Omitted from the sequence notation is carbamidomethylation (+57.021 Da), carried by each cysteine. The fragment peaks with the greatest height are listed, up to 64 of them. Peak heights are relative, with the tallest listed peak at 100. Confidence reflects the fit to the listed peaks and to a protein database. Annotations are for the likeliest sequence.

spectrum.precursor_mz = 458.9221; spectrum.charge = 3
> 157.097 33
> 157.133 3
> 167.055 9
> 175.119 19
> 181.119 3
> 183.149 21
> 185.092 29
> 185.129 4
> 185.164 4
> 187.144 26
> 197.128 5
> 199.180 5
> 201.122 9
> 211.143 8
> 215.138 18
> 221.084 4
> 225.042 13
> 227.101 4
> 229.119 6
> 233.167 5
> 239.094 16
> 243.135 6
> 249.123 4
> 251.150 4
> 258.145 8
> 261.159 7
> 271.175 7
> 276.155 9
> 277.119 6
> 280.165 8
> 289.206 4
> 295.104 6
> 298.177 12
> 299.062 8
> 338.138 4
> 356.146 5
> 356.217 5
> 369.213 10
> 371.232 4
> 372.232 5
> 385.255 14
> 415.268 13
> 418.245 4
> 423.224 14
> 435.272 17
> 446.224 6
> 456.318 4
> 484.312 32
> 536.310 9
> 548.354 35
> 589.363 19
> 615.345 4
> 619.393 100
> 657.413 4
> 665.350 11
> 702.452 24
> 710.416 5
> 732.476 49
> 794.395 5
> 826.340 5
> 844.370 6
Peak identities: 258.145 is y2-H2O+, 276.155 is y2+, 371.232 is b3+, 423.224 is y3+, 446.224 is y7++, 456.318 is a4+, 484.312 is b4+, 536.310 is y4+, 665.350 is y5+, 710.416 is b6+, 794.395 is y6+
Peptide: KLELPEELFEK
Probability correct: 90%
Lower-ranked matches: none
Modified residues: none
Theoretical neutral mass: 1373.7442 Da
Mass error: +0.2 ppm
Share of listed intensity explained: 15%

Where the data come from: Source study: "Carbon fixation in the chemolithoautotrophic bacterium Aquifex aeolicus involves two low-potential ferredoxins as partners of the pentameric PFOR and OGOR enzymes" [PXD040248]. This sample is of Aquifex aeolicus origin. Sample conditions: strain: VF5; material: cells; medium: SME mineral medium with thiosulfate under H2/CO2; time: late exponential phase; extract: total protein extract (5% SDS), S-Trap digestion. The sample was digested using trypsin. Instrument used: Q Exactive. Fragmentation used: HCD.